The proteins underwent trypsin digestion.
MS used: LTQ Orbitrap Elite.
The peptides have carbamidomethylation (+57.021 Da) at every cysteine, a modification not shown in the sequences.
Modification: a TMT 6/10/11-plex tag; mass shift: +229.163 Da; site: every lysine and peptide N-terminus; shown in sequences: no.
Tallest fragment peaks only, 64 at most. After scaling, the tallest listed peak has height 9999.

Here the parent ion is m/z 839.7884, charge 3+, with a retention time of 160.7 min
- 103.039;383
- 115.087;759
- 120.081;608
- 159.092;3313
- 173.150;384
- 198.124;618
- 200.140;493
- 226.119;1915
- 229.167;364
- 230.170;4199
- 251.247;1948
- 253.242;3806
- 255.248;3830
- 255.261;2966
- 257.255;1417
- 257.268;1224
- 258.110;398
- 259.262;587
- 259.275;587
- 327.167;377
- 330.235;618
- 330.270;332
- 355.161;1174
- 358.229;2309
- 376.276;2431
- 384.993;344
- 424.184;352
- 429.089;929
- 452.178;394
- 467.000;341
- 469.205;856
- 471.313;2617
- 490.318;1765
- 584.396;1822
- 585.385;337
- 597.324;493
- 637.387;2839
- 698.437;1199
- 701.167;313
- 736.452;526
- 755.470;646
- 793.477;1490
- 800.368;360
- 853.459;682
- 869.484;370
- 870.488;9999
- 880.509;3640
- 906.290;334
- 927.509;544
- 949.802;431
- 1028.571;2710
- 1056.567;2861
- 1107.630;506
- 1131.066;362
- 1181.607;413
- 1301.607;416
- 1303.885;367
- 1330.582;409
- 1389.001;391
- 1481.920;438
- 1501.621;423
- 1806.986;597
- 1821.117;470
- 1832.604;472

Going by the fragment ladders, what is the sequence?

The precursor ion (m/z 839.7884, charge 3+) has a neutral mass of 2516.343 Da.

y ions read from the C-terminal end; the starting point is water plus a proton (19.018):
y1 376.276: +357.258 = K(+229.16)
y2 490.318: +114.042 = N
y3 637.387: +147.069 = F
y4 736.452: +99.065 = V
y5 793.477: +57.025 = G
y6 880.509: +87.032 = S
y8 1107.630: +227.121 = a gap that fits A + R, or L/I + N, or Q + V (order open)
The last y ion falls 1409.72 short of MH+, which corresponds to a gap, not read here

b series, N-terminal residue first, counted from a proton (1.007):
b1 358.229: +357.222 = Q with the terminal +229.16
b2 471.313: +113.084 = L/I
b3 584.396: +113.083 = L/I
b4 698.437: +114.041 = N
b6 870.488: +172.051 = a gap that fits D + G (order open)
b7 1056.567: +186.079 = W

The complement of y 1107.630 lies 354.16 from b 1056.567: a gap, not read here

Result: QLLN{172.051}W{354.16}{227.121}SGVFNK, incomplete where a mass is shown. Mass does not tell L from I, so L stands for either.

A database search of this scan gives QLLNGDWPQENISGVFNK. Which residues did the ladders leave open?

GD accounts for the 172.051 gap (calc. 172.048).
PQE accounts for the 354.16 gap (calc. 354.154).
NI accounts for the 227.121 gap (calc. 227.127).
The peptide's calculated mass is 2516.343 Da.

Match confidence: very high
Annotation: 120.081 (imm(F)); 159.092 (imm(W)); 198.124 (int PQ-CO); 226.119 (int PQ); 230.170 (tag ion); 258.110 (int QE); 330.235 (a1); 355.161 (int PQE); 358.229 (b1); 376.276 (y1); 469.205 (int PQEN); 471.313 (b2); 490.318 (y2); 584.396 (b3); 637.387 (y3); 698.437 (b4); 736.452 (y4); 793.477 (y5); 853.459 (b6-NH3); 870.488 (b6); 880.509 (y6); 1028.571 (a7); 1056.567 (b7); 1107.630 (y8)